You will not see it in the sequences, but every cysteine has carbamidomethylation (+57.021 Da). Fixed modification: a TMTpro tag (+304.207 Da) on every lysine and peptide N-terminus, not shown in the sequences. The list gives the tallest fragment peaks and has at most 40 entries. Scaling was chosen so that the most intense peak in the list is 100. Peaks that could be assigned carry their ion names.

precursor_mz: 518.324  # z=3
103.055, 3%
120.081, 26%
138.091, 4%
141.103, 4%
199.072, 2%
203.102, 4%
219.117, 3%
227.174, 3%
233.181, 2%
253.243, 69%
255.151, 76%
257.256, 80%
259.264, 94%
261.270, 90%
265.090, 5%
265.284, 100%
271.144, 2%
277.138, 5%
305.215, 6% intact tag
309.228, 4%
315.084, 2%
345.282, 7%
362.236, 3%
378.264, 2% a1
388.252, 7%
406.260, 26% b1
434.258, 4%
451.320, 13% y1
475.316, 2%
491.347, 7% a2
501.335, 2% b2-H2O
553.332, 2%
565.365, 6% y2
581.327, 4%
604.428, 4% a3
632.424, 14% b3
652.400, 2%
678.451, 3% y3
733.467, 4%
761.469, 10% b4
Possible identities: {"TLIENLNK": "90%"}
Elemental formula: C57[13C]14H123N13[15N]4O20; Calculated monoisotopic mass: 1551.9481 Da; Matched intensity: 13%; Backbone bonds with an ion: 6 of 7; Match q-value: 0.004; Protein match: alpha-1,2-Mannosidase (Edem3, A0A8C2LLA7); Protein positions: 429-436; Organism: Cricetulus griseus; Stretches of unproven order: none

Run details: Taxonomy: Cricetulus griseus. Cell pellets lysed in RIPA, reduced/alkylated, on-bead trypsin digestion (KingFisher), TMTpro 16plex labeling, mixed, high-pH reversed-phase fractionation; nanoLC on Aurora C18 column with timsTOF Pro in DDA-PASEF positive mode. Experimental condition: run type: fraction series; strain: CHO-K1 GS; material: cells; extract: tryptic peptides, high pH reversed-phase fraction; fraction: fraction 3. Digest: trypsin. Tandem mass spectra were obtained on timsTOF Pro.